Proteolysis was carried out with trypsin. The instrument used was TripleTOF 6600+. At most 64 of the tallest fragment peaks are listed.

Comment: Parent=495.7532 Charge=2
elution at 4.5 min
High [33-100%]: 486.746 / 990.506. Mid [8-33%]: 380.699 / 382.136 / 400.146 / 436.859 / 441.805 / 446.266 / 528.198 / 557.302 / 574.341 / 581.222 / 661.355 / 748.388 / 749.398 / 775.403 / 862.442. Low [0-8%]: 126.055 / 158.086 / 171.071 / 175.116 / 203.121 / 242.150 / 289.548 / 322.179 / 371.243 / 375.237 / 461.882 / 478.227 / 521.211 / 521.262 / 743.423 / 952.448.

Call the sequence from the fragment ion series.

The precursor is at m/z 495.7532, its charge is 2+, and its neutral mass is 989.492 Da.

Series: y; read from: C-terminus; start: water plus a proton (19.018):
y1 175.116: +156.098 = R
y3 375.237: +200.121 = possibly L/I + S, or T + V (order not shown)
y4 446.266: +71.029 = A
y5 574.341: +128.075 = Q
y6 661.355: +87.014 = S
y ion 775.403: +114.048 = a gap consistent with N, or G + G
y ion 862.442: +87.039 = S
Between the last y ion and the whole peptide (MH+): 128.06 = Q

Reading, N- to C-terminus: QS[114.048]SQA[200.121]R (unresolved stretches are given as masses).

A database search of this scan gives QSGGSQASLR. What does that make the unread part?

114.048: GG, 114.043 by calculation
200.121: SL, 200.116 by calculation
Its calculated mass is 989.489 Da, and the precursor gives 989.492.

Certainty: 99%
What each peak is: 175.116 is y1, 375.237 is y3, 446.266 is y4, 574.341 is y5, 661.355 is y6, 775.403 is y8, 862.442 is y9, 557.302 is y5-17, 322.179 is y6-18^2, 400.146 is b5-17, 528.198 is b6-17, 486.746 is p-18^2